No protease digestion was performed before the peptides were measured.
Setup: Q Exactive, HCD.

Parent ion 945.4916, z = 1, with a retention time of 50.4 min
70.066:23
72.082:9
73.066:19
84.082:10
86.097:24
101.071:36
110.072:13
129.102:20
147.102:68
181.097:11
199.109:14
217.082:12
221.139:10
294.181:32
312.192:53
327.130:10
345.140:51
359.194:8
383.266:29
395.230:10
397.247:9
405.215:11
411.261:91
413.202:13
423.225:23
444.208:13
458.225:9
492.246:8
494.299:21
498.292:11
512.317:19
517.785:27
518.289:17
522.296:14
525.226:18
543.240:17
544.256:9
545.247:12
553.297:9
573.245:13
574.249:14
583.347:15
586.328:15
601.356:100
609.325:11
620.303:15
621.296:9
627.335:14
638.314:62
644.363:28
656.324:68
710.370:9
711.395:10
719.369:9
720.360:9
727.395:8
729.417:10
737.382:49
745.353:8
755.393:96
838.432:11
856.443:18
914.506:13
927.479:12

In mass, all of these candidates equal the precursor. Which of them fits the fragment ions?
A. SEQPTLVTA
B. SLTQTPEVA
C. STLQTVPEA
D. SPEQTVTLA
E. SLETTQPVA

A

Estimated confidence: almost certain
Matched peaks: 70.066 imm P, 72.082 imm V, 86.097 imm L/I, 101.071 imm Q, 181.097 int. PT-H2O, 199.109 int. PT, 217.082 b2, 294.181 int. PTL-H2O, 312.192 int. PTL, 345.140 b3, 411.261 int. PTLV, 525.226 b5-H2O, 543.240 b5, 583.347 y6-H2O, 601.356 y6, 638.314 b6-H2O, 656.324 b6, 727.395 a7, 729.417 y7, 737.382 b7-H2O, 755.393 b7, 838.432 b8-H2O, 856.443 b8, 927.479 precursor-H2O